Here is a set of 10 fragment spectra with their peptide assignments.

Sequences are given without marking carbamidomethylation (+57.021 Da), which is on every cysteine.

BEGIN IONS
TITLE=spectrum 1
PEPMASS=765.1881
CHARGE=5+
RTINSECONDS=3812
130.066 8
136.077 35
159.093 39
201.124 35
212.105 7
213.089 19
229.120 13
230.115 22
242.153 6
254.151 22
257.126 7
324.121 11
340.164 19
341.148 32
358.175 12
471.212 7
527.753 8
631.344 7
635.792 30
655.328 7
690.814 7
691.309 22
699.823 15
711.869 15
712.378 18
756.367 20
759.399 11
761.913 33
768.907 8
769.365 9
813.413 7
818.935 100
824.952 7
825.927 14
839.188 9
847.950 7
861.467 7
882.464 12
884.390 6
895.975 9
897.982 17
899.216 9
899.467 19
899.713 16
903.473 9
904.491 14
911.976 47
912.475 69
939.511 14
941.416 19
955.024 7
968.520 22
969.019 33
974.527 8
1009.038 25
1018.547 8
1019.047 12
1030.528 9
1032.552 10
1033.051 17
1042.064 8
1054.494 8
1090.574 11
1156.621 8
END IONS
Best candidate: DLLEGRLPCSTVTHALLASYLLQSELGDHEEGAAR
Chance of being right: 0.90
Other possibilities: none found
Modifications: only the fixed ones; Protein match: Protein 4.1 homolog isoform X1 (LOC113494423, A0A7E5VJS5); Observed mass: 3820.904 Da
Marked peaks: [(136.077, "imm Y"), (201.124, "a(2)"), (229.120, "b(2)"), (257.126, "y(7)^3"), (471.212, "y(9)^2"), (527.753, "y(10)^2"), (635.792, "y(12)^2"), (690.814, "y(13)-18^2"), (691.309, "y(13)-17^2"), (699.823, "y(13)^2"), (756.367, "y(14)^2"), (769.365, "y(7)"), (825.927, "b(15)^2"), (882.464, "b(16)^2"), (884.390, "y(8)"), (941.416, "y(9)"), (974.527, "b(18)^2"), (1009.038, "b(19)-18^2"), (1054.494, "y(10)"), (1090.574, "b(20)-18^2")]

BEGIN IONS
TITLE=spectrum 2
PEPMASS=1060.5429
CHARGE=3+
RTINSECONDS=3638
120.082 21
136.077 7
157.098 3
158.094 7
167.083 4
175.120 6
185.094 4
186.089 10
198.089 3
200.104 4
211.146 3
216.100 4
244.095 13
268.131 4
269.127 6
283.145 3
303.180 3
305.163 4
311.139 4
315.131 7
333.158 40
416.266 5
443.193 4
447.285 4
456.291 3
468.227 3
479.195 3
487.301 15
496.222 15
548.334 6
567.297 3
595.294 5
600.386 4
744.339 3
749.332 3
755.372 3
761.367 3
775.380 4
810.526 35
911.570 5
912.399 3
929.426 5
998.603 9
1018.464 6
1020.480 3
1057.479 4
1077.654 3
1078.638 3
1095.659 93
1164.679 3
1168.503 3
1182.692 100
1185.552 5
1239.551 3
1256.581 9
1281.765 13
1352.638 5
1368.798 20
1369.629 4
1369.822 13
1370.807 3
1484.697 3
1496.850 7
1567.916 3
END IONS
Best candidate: NAFYVGNYQQAINEAQSVSPSTPLIALQR
Chance of being right: 0.99
Other possibilities: none found
Modifications: none; Protein match: Coatomer subunit epsilon (LOC113503389, A0A7E5WLW0); Observed mass: 3178.607 Da
Marked peaks: [(120.082, "imm F"), (136.077, "imm Y"), (157.098, "internal VG"), (158.094, "a(2)"), (167.083, "internal SP-18"), (175.120, "y(1)"), (185.094, "internal SP"), (186.089, "b(2)"), (198.089, "internal QS-18"), (200.104, "internal QA"), (211.146, "internal PL"), (216.100, "internal QS"), (244.095, "internal NE"), (283.145, "internal FY-28"), (303.180, "y(2)"), (305.163, "a(3)"), (311.139, "internal FY"), (315.131, "internal NEA"), (333.158, "b(3)"), (416.266, "y(3)"), (443.193, "internal NEAQ"), (447.285, "y(8)-18^2"), (456.291, "y(8)^2"), (468.227, "a(4)"), (479.195, "b(4)-17"), (487.301, "y(4)"), (496.222, "b(4)"), (548.334, "y(10)^2"), (567.297, "a(5)"), (595.294, "b(5)"), (600.386, "y(5)"), (749.332, "b(7)-17"), (810.526, "y(7)"), (911.570, "y(8)"), (912.399, "b(8)-17"), (929.426, "b(8)"), (998.603, "y(9)"), (1057.479, "b(9)"), (1077.654, "y(10)-18"), (1078.638, "y(10)-17"), (1095.659, "y(10)"), (1164.679, "y(11)-18"), (1168.503, "b(10)-17"), (1182.692, "y(11)"), (1185.552, "b(10)"), (1239.551, "b(11)-17"), (1256.581, "b(11)"), (1281.765, "y(12)"), (1352.638, "b(12)-17"), (1368.798, "y(13)"), (1496.850, "y(14)")]

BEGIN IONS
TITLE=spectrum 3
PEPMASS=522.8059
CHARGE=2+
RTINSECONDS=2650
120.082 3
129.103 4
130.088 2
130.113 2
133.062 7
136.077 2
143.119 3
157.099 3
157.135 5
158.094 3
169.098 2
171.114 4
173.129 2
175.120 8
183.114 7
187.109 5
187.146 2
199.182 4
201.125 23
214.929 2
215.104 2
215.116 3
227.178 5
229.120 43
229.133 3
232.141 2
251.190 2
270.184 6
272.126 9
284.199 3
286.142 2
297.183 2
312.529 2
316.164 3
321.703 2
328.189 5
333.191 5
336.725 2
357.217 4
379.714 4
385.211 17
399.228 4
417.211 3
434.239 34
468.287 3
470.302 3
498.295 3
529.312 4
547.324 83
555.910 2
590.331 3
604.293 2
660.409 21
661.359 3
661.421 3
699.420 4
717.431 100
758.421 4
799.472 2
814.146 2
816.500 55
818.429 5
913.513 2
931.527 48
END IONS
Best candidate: IDVGILTTGR
Chance of being right: 0.99
Other possibilities: none found
Modifications: none; Protein match: DNA replication licensing factor MCM4 (LOC113503128, A0A7E5WIZ7); Observed mass: 1043.597 Da
Marked peaks: [(129.103, "internal VG-28"), (143.119, "internal GI-28"), (157.099, "internal VG"), (158.094, "y(1)-17"), (171.114, "internal GI"), (175.120, "y(1)"), (187.109, "internal DV-28"), (199.182, "internal IL-28"), (201.125, "a(2)"), (215.104, "internal DV"), (215.116, "y(2)-17"), (227.178, "internal IL"), (229.120, "b(2)"), (232.141, "y(2)"), (270.184, "internal VGI"), (272.126, "internal DVG"), (284.199, "internal GIL"), (316.164, "y(3)-17"), (321.703, "y(6)-18^2"), (328.189, "b(3)"), (333.191, "y(3)"), (357.217, "a(4)"), (385.211, "b(4)"), (417.211, "y(4)-17"), (434.239, "y(4)"), (470.302, "a(5)"), (498.295, "b(5)"), (529.312, "y(5)-18"), (547.324, "y(5)"), (660.409, "y(6)"), (699.420, "y(7)-18"), (717.431, "y(7)"), (799.472, "y(8)-17"), (816.500, "y(8)"), (913.513, "y(9)-18"), (931.527, "y(9)")]

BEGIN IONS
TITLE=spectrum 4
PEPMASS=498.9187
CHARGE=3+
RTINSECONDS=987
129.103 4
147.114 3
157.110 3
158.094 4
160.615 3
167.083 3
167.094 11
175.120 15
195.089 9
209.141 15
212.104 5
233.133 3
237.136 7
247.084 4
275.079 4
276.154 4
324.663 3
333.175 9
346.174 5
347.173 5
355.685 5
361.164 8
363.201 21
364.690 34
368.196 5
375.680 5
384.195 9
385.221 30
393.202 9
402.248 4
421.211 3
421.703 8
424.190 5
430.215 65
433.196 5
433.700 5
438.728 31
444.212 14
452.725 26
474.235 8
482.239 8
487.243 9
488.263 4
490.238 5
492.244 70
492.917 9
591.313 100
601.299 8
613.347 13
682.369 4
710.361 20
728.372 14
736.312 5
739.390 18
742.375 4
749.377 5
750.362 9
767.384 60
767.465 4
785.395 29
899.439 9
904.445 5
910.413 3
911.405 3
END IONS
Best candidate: RLDNPNGHVETSR
Chance of being right: 0.99
Other possibilities: none found
Modifications: none; Protein match: Protein 4.1 homolog isoform X1 (LOC113494423, A0A7E5VJS5); Observed mass: 1493.734 Da
Marked peaks: [(157.110, "y(1)-18"), (158.094, "y(1)-17"), (167.094, "internal GH-28"), (175.120, "y(1)"), (195.089, "internal GH"), (209.141, "internal HV-28"), (212.104, "internal NP"), (237.136, "internal HV"), (346.174, "y(3)-17"), (347.173, "b(6)-17^2"), (355.685, "b(6)^2"), (363.201, "y(3)"), (364.690, "y(6)^2"), (368.196, "b(3)-17"), (375.680, "b(7)-17^2"), (384.195, "b(7)^2"), (385.221, "b(3)"), (393.202, "y(7)^2"), (444.212, "b(8)-17^2"), (452.725, "b(8)^2"), (474.235, "y(4)-18"), (482.239, "b(4)-17"), (490.238, "y(9)-17^2"), (492.244, "y(4)"), (492.917, "prec-18^3"), (591.313, "y(5)"), (682.369, "a(6)"), (710.361, "b(6)"), (728.372, "y(6)"), (739.390, "a(7)"), (749.377, "b(7)-18"), (750.362, "b(7)-17"), (767.384, "b(7)"), (785.395, "y(7)"), (899.439, "y(8)"), (904.445, "b(8)")]

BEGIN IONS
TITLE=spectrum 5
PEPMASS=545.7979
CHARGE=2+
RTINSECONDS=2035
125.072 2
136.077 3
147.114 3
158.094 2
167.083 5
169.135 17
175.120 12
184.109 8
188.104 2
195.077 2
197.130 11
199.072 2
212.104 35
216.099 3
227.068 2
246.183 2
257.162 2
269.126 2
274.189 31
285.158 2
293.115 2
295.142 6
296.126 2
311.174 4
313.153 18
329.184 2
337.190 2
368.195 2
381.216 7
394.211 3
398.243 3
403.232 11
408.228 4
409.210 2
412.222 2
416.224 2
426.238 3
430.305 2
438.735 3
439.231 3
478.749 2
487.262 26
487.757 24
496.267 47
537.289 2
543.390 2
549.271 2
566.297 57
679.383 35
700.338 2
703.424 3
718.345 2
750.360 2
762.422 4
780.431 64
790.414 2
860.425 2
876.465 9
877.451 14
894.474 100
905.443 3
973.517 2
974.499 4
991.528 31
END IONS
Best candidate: VPNTLYEVR
Chance of being right: 0.99
Other possibilities: none found
Modifications: none; Protein match: Kinesin-like protein KIF20B isoform X1 (LOC113499871, A0A7E5W7P1); Observed mass: 1089.581 Da
Marked peaks: [(136.077, "imm Y"), (158.094, "y(1)-17"), (169.135, "a(2)"), (175.120, "y(1)"), (184.109, "internal PN-28"), (188.104, "internal NT-28"), (197.130, "b(2)"), (212.104, "internal PN"), (216.099, "internal NT"), (257.162, "y(2)-17"), (274.189, "y(2)"), (293.115, "internal YE"), (295.142, "internal PNT-18"), (311.174, "b(3)"), (313.153, "internal PNT"), (329.184, "internal NTL"), (394.211, "b(4)-18"), (403.232, "y(3)"), (412.222, "b(4)"), (426.238, "internal PNTL"), (438.735, "y(7)-18^2"), (439.231, "y(7)-17^2"), (487.262, "y(8)-18^2"), (487.757, "y(8)-17^2"), (496.267, "y(8)^2"), (537.289, "prec-17^2"), (549.271, "y(4)-17"), (566.297, "y(4)"), (679.383, "y(5)"), (718.345, "internal PNTLYE"), (762.422, "y(6)-18"), (780.431, "y(6)"), (876.465, "y(7)-18"), (877.451, "y(7)-17"), (894.474, "y(7)"), (973.517, "y(8)-18"), (974.499, "y(8)-17"), (991.528, "y(8)")]

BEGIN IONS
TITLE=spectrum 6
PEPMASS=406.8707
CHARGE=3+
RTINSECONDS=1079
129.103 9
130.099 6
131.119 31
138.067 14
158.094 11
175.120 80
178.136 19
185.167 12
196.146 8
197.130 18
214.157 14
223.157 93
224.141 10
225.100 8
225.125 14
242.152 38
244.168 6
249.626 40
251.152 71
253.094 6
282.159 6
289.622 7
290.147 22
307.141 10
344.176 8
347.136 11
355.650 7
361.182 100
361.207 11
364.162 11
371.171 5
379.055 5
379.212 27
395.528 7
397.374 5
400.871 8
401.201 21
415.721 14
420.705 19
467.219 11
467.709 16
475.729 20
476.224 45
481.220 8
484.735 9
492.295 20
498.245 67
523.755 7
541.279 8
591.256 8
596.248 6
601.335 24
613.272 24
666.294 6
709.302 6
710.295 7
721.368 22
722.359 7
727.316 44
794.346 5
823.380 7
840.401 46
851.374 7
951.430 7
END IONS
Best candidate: HLQLNDHADR
Chance of being right: 0.99
Other possibilities: none found
Modifications: none; Protein match: Isocitrate dehydrogenase [NAD] subunit, mitochondrial (LOC113493780, A0A7E5VHB9); Observed mass: 1217.590 Da
Marked peaks: [(158.094, "y(1)-17"), (175.120, "y(1)"), (214.157, "internal LQ-28"), (223.157, "a(2)"), (225.100, "internal DH-28"), (242.152, "internal LQ"), (249.626, "y(4)^2"), (251.152, "b(2)"), (253.094, "internal DH"), (290.147, "y(2)"), (307.141, "y(5)^2"), (355.650, "y(6)-17^2"), (361.182, "y(3)"), (364.162, "y(6)^2"), (379.212, "b(3)"), (400.871, "prec-18^3"), (401.201, "prec-17^3"), (420.705, "y(7)^2"), (475.729, "y(8)-18^2"), (476.224, "y(8)-17^2"), (481.220, "y(4)-17"), (484.735, "y(8)^2"), (492.295, "b(4)"), (498.245, "y(4)"), (541.279, "y(9)^2"), (596.248, "y(5)-17"), (613.272, "y(5)"), (709.302, "y(6)-18"), (710.295, "y(6)-17"), (721.368, "b(6)"), (727.316, "y(6)"), (823.380, "y(7)-17"), (840.401, "y(7)"), (951.430, "y(8)-17")]

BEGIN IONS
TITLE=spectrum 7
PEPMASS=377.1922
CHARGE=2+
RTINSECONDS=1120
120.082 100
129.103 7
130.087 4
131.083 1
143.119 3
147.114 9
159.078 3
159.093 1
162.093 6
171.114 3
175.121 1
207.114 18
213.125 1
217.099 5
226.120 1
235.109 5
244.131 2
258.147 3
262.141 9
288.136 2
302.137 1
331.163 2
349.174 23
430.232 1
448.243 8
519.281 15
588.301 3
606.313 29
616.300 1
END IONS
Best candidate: FSAVSDK
Chance of being right: 0.99
Other possibilities: none found
Modifications: none; Protein match: FACT complex subunit (LOC113504542, A0A7E5WQQ8); Observed mass: 752.370 Da
Marked peaks: [(120.082, "imm F"), (129.103, "y(1)-18"), (130.087, "y(1)-17"), (131.083, "internal SA-28"), (143.119, "internal AV-28"), (147.114, "y(1)"), (159.078, "internal SA"), (171.114, "internal AV"), (207.114, "a(2)"), (217.099, "b(2)-18"), (235.109, "b(2)"), (244.131, "y(2)-18"), (258.147, "internal SAV"), (262.141, "y(2)"), (288.136, "b(3)-18"), (302.137, "internal VSD"), (331.163, "y(3)-18"), (349.174, "y(3)"), (430.232, "y(4)-18"), (448.243, "y(4)"), (519.281, "y(5)"), (588.301, "y(6)-18"), (606.313, "y(6)")]

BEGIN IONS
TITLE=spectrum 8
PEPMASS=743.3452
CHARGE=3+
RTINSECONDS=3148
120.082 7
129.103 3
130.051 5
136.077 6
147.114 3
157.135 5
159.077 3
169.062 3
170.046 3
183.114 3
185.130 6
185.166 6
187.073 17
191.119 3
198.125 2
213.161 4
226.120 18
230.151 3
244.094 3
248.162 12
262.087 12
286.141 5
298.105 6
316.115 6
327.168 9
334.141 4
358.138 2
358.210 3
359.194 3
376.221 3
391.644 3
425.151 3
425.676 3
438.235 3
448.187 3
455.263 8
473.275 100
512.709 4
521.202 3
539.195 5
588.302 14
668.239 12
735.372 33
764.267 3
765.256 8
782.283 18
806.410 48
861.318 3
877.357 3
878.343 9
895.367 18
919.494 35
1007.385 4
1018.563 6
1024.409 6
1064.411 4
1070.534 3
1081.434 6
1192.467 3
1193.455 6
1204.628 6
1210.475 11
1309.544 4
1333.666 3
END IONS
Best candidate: TCYNENIEGEVLAFDPQTK
Chance of being right: 0.99
Other possibilities: none found
Modifications: only the fixed ones; Protein match: Protein LSM12 homolog A-like (LOC113491639, A0A7E5V8A1); Observed mass: 2227.014 Da
Marked peaks: [(120.082, "imm F"), (129.103, "y(1)-18"), (136.077, "imm Y"), (147.114, "y(1)"), (157.135, "internal LA-28"), (159.077, "internal EG-28"), (169.062, "internal EG-18"), (185.130, "internal LA"), (185.166, "internal VL-28"), (187.073, "internal EG"), (198.125, "internal PQ-28"), (213.161, "internal VL"), (226.120, "internal PQ"), (230.151, "y(2)-18"), (244.094, "internal NE"), (248.162, "y(2)"), (262.087, "b(2)"), (286.141, "y(5)-17^2"), (298.105, "internal EGE-18"), (316.115, "internal EGE"), (327.168, "internal PQT"), (334.141, "internal AFD"), (358.138, "internal NEN"), (358.210, "y(3)-18"), (359.194, "y(3)-17"), (376.221, "y(3)"), (425.151, "b(3)"), (455.263, "y(4)-18"), (473.275, "y(4)"), (521.202, "internal YNEN"), (539.195, "b(4)"), (588.302, "y(5)"), (668.239, "b(5)"), (735.372, "y(6)"), (764.267, "b(6)-18"), (765.256, "b(6)-17"), (782.283, "b(6)"), (806.410, "y(7)"), (877.357, "b(7)-18"), (878.343, "b(7)-17"), (895.367, "b(7)"), (919.494, "y(8)"), (1007.385, "b(8)-17"), (1018.563, "y(9)"), (1024.409, "b(8)"), (1064.411, "b(9)-17"), (1081.434, "b(9)"), (1192.467, "b(10)-18"), (1193.455, "b(10)-17"), (1204.628, "y(11)"), (1210.475, "b(10)"), (1309.544, "b(11)"), (1333.666, "y(12)")]

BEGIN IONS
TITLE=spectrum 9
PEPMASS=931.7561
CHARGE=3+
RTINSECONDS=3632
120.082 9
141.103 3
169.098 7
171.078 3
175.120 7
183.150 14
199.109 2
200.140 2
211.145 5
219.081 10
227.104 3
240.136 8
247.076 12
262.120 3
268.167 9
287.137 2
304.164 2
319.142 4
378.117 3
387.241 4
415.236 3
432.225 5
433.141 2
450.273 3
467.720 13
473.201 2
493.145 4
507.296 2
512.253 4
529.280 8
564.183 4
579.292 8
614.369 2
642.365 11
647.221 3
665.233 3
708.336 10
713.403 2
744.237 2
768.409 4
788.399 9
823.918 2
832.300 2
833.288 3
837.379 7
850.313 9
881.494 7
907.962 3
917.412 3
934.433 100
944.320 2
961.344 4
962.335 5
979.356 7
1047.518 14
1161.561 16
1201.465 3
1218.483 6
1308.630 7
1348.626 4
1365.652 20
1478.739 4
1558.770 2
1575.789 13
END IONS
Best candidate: DMMDATNAEPAAPIGFNLPEEFQER
Chance of being right: 0.99
Other possibilities: none found
Modifications: none; Protein match: Sequestosome-1-like isoform X1 (LOC113496361, A0A7E5VT66); Observed mass: 2792.246 Da
Marked peaks: [(120.082, "imm F"), (141.103, "internal PA-28"), (169.098, "internal PA"), (175.120, "y(1)"), (183.150, "internal PI-28"), (199.109, "internal EP-28"), (211.145, "internal PI"), (219.081, "a(2)"), (227.104, "internal EP"), (240.136, "internal PAA"), (247.076, "b(2)"), (262.120, "internal FN"), (268.167, "internal PIG"), (287.137, "y(2)-17"), (304.164, "y(2)"), (319.142, "internal GFN"), (378.117, "b(3)"), (415.236, "internal PIGF"), (432.225, "y(3)"), (450.273, "internal PAAPI"), (467.720, "y(7)^2"), (493.145, "b(4)"), (507.296, "internal PAAPIG"), (529.280, "internal PIGFN"), (564.183, "b(5)"), (579.292, "y(4)"), (642.365, "internal PIGFNL"), (647.221, "b(6)-18"), (665.233, "b(6)"), (708.336, "y(5)"), (788.399, "y(13)^2"), (823.918, "y(14)^2"), (832.300, "b(8)-18"), (833.288, "b(8)-17"), (837.379, "y(6)"), (850.313, "b(8)"), (907.962, "y(16)^2"), (917.412, "y(7)-17"), (934.433, "y(7)"), (961.344, "b(9)-18"), (962.335, "b(9)-17"), (979.356, "b(9)"), (1047.518, "y(8)"), (1161.561, "y(9)"), (1201.465, "b(12)-17"), (1218.483, "b(12)"), (1308.630, "y(10)"), (1348.626, "y(11)-17"), (1365.652, "y(11)"), (1478.739, "y(12)"), (1558.770, "y(13)-17"), (1575.789, "y(13)")]

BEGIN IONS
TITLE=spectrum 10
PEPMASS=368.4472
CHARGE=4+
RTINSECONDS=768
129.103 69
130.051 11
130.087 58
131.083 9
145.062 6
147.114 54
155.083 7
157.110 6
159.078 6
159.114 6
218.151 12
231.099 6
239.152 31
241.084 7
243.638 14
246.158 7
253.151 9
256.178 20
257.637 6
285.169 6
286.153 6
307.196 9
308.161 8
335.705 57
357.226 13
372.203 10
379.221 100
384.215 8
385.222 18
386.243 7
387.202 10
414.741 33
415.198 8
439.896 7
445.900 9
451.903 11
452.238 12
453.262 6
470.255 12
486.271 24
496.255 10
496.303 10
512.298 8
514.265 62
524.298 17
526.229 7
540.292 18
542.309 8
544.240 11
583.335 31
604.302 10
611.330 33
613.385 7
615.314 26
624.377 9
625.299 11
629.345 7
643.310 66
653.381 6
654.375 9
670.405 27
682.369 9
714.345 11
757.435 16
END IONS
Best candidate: VREEEASGARPAAK
Chance of being right: 0.99
Other possibilities: none found
Modifications: none; Protein match: Fatty acid synthase (LOC113498344, A0A7E5W0P0); Observed mass: 1469.760 Da
Marked peaks: [(129.103, "y(1)-18"), (130.087, "y(1)-17"), (131.083, "internal AS-28"), (145.062, "internal SG"), (147.114, "y(1)"), (159.078, "internal AS"), (218.151, "y(2)"), (239.152, "b(2)-17"), (253.151, "y(8)^3"), (256.178, "b(2)"), (257.637, "b(4)^2"), (285.169, "internal GAR"), (286.153, "internal RE"), (307.196, "y(6)^2"), (335.705, "y(7)^2"), (357.226, "a(3)"), (372.203, "internal SGAR"), (379.221, "y(8)^2"), (385.222, "b(3)"), (386.243, "y(4)"), (414.741, "y(9)^2"), (415.198, "internal REE"), (470.255, "y(10)-18^2"), (486.271, "a(4)"), (496.255, "b(4)-18"), (514.265, "b(4)"), (544.240, "internal REEE"), (613.385, "y(6)"), (615.314, "a(5)"), (625.299, "b(5)-18"), (643.310, "b(5)"), (653.381, "y(7)-17"), (670.405, "y(7)"), (714.345, "b(6)"), (757.435, "y(8)")]

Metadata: The sample comes from Trichoplusia ni. Experimental condition: strain: High Five cells; material: purified recombinant human UBR4/KCMF1/CALM1 complex with copurified insect proteins; extract: HisTrap affinity and size-exclusion purification. Enzyme used for proteolysis: trypsin. These are HCD spectra acquired on Orbitrap Exploris 480.